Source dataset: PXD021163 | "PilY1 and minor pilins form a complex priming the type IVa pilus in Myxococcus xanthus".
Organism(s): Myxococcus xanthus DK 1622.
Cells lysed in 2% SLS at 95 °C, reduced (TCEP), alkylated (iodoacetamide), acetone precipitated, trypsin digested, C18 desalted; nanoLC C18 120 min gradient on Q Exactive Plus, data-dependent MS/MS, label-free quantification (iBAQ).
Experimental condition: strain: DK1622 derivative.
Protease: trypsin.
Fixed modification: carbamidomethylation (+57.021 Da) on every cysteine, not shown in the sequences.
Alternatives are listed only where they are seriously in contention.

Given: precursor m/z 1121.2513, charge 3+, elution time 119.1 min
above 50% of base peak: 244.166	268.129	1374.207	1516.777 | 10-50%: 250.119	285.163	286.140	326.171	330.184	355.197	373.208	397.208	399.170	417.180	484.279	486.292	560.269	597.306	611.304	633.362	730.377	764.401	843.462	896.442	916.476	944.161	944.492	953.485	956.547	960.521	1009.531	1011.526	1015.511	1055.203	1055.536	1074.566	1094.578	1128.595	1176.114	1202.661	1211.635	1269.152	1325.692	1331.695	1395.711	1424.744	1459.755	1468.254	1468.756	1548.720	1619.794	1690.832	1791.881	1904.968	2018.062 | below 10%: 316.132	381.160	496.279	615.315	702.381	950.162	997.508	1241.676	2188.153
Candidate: VVMPSTPLDAYGLLITACQEKNPVMFLEPK - almost certain, 99%
Modifications: only the fixed ones | Chemical formula: C152H245N35O44S3 | Theoretical neutral mass: 3360.7172 Da | Error: +4.4 ppm | Share of listed intensity explained: 80% | Bonds covered: 25 of 29 | Protein: 2-oxoisovalerate dehydrogenase complex, E1 component, beta subunit (MXAN_4565, Q1D3P0) | Precursor neutral mass: 3360.732 Da | Stretches of unproven order: G12-L13, P23-V24, P29-K30
Peak assignments:
1374.207 → y24²⁺
244.166 → y2
268.129 → int. PST-H2O
1516.777 → y27²⁺
1791.881 → y15
960.521 → y8
286.140 → int. PST
1211.635 → y21²⁺
1269.152 → y22²⁺
1468.756 → y26²⁺+i
1094.578 → y19²⁺
1055.536 → y28³⁺+i
326.171 → int. PLD
355.197 → y3-H2O
633.362 → y5
1011.526 → b10
1176.114 → y20²⁺
1074.566 → y9
1904.968 → y16
611.304 → int. PSTPLD
764.401 → y6
730.377 → y12²⁺
1690.832 → y14
1619.794 → y13
330.184 → b3
397.208 → int. PLDA
1202.661 → y10
417.180 → int. MPST
373.208 → y3
2018.062 → y17
1468.254 → y26²⁺
486.292 → y4
1009.531 → y17²⁺
1331.695 → y11
896.442 → y15²⁺
560.269 → int. PLDAY
1459.755 → y12
597.306 → b6-H2O
1055.203 → y28³⁺
1325.692 → y23²⁺
1424.744 → y25²⁺
2188.153 → y19
316.132 → int. MPS
496.279 → int. PSTPL
615.315 → b6